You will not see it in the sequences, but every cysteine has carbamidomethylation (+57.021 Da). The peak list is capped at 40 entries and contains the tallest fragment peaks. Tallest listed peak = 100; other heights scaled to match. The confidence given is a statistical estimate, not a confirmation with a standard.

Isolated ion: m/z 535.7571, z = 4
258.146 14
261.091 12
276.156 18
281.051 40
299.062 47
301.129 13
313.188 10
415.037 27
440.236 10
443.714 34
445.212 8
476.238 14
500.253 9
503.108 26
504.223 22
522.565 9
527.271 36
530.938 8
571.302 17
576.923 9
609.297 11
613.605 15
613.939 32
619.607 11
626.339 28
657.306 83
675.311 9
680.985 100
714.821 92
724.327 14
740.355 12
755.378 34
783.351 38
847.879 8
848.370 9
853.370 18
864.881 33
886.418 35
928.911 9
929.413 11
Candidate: VALQYHPDRNPGNSDAEEK
Probability: 0.90
Modifications: none
Formula: C90H138N28O33
Monoisotopic mass: 2138.9981 Da
Precursor mass error: +0.6 ppm
Backbone bonds with an ion: 8 of 18
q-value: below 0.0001
Protein: Chaperone protein DnaJ (dnaJ, Q1DEA7)
Protein's organism: Myxococcus xanthus
Measured neutral mass: 2138.999 Da
Order not shown by the fragments: P7-D15, A16-E17, E18-K19
Ions assigned:
y(2)-H2O 258.146
y(2) 276.156
internal YH 301.129
internal ALQ 313.188
y(4) 476.238
y(14)^3+ 522.565
y(15)^3+ 576.923
y(16)^3+ 619.607
y(17)^3+ 657.306
y(18)^3+ 680.985
y(13)^2+ 714.821
y(14)^2+ 783.351
y(15)^2+ 864.881
y(16)^2+ 928.911
y(16)^2+ iso1 929.413
Likely also present: ALMEVSGHAR, charge 2, m/z 535.77; its peaks: y(4) 440.236, b(4) 445.212, y(5) 527.271, y(6) 626.339, y(7) 755.378, y(8) 886.418

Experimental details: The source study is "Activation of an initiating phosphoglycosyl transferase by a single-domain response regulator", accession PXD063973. The biological source of the sample is Myxococcus xanthus DK 1622. The sample: strain: DK1622 background; material: cells. The protein sample was treated with trypsin for digestion. Spectra from Orbitrap Exploris 480, fragmentation method HCD.